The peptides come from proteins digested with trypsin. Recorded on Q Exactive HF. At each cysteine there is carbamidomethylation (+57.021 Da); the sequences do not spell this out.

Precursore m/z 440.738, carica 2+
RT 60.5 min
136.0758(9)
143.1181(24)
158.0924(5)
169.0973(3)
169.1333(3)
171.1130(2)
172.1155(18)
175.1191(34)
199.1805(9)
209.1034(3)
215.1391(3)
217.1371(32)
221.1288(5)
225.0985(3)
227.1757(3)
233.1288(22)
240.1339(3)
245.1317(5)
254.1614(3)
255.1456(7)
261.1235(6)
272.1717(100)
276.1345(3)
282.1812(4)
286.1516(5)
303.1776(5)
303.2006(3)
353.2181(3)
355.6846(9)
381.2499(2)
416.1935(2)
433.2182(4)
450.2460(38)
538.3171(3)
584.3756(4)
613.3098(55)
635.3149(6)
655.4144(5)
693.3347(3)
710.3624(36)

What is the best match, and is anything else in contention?
GIPYFQR
How sure: 0.99

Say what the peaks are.
136.0758 imm Y, 143.1181 a2, 158.0924 y1-NH3, 171.1130 b2, 175.1191 y1, 233.1288 int. PY-CO, 261.1235 int. PY, 276.1345 int. FQ, 286.1516 y2-NH3, 303.1776 y2, 355.6846 y5++, 433.2182 y3-NH3, 450.2460 y3, 613.3098 y4, 693.3347 y5-NH3, 710.3624 y5